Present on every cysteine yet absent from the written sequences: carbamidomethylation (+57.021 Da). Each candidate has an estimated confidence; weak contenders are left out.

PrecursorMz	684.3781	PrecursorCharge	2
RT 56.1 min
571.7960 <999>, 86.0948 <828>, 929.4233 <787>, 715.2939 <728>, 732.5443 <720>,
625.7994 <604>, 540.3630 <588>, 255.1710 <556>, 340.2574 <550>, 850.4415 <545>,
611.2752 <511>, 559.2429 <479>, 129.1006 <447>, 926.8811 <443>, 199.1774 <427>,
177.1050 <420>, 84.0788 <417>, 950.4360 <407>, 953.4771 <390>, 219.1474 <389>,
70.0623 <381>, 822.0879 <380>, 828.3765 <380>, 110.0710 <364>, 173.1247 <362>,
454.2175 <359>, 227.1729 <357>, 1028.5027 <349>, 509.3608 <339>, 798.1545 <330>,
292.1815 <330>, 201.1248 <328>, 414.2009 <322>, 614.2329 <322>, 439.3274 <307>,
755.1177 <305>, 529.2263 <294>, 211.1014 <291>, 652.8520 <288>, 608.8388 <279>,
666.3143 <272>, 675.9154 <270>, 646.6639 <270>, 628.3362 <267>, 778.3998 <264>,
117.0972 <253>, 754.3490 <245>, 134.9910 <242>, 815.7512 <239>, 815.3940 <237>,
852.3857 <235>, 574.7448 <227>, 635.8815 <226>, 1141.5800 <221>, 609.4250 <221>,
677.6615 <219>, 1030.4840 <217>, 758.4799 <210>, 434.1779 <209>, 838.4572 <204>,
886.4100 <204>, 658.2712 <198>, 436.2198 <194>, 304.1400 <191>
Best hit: LLLVTLGEHGCR, 0.99
PTMs: only the fixed ones
Molecular formula: C59H102N18O17S
Theoretical neutral mass: 1366.7391 Da
Intensity explained: 25%
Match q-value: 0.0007
Neutral mass: 1366.742 Da
Labelled peaks: imm. L/I at 86.0948 | imm. H at 110.0710 | a2 at 199.1774 | b2 at 227.1729 | b3 at 340.2574 | b4 at 439.3274 | y4 at 529.2263 | y5 at 658.2712 | y6 at 715.2939 | y7 at 828.3765 | y8 at 929.4233 | y9 at 1028.5027 | y10 at 1141.5800

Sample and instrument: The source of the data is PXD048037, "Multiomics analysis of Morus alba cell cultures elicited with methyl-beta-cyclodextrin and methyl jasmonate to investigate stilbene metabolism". The biological source of the sample is Morus alba. Sample conditions: material: suspension culture cells; extract: total protein, phenol extraction, tryptic digest; time: 72 h. Proteins were cut into peptides with trypsin. For these measurements the instrument was 6550 iFunnel Q-TOF LC/MS and fragmentation was done by CID.